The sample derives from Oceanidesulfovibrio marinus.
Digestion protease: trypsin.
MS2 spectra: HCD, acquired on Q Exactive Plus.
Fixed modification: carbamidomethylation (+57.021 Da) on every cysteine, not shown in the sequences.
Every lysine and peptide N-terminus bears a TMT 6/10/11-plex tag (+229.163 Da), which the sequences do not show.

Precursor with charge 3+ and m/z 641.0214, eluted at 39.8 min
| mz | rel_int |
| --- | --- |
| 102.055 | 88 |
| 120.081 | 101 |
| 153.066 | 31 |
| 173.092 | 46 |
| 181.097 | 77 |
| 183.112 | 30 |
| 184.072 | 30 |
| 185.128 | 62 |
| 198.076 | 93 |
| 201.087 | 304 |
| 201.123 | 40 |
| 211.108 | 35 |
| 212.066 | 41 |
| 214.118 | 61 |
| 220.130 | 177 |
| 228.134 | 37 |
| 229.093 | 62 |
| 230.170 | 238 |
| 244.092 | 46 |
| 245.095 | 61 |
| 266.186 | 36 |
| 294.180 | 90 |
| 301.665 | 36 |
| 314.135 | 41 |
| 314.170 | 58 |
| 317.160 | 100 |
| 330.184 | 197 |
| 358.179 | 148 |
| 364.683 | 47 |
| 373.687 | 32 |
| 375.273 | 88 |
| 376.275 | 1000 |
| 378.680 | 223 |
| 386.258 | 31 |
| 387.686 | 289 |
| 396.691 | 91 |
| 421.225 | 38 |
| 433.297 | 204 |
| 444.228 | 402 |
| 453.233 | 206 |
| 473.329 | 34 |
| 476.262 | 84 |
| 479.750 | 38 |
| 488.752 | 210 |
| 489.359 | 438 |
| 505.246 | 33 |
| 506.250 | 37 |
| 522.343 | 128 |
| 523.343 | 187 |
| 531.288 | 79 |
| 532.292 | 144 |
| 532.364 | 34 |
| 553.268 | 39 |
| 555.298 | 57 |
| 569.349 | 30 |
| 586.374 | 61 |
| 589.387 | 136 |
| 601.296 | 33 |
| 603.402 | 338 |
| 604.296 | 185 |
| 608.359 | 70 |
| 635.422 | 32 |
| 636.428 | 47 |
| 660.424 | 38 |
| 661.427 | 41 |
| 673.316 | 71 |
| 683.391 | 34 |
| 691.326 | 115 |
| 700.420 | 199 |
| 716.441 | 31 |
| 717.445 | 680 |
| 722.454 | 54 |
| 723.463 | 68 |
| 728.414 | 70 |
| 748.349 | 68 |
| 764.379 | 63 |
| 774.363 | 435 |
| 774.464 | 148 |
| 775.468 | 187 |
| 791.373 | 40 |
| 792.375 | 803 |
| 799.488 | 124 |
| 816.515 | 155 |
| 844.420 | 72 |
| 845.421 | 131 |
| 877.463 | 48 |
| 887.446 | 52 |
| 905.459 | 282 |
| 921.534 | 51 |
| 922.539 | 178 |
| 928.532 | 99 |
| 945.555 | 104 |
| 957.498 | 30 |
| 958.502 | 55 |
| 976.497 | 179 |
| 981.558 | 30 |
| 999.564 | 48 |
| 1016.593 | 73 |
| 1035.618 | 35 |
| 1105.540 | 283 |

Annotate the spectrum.
  376.28 y1+
  489.36 y2+
  603.40 y3+
  717.45 y4+
  816.52 y5+
  945.56 y6+
  1016.59 y7+
  604.30 b4+
  691.33 b5+
  792.38 b6+
  905.46 b7+
  976.50 b8+
  1105.54 b9+
  586.37 y3-NH3+
  700.42 y4-NH3+
  799.49 y5-NH3+
  928.53 y6-NH3+
  999.56 y7-NH3+
  673.32 b5-H2O+
  774.36 b6-H2O+
  887.45 b7-H2O+
  764.38 a6+
  877.46 a7+
  173.09 int. AE-CO
  185.13 int. IA
  201.09 int. AE
  214.12 int. VN
  228.13 int. NL
  229.09 int. NN
  314.17 int. IAE
  102.06 immonium E
  230.17 tag ion

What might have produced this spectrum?
GAMDSTIAEVNNLK (confidence 0.99)

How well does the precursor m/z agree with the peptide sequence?
Referenced to the computed m/z of 641.0203, the error is +1.6 ppm.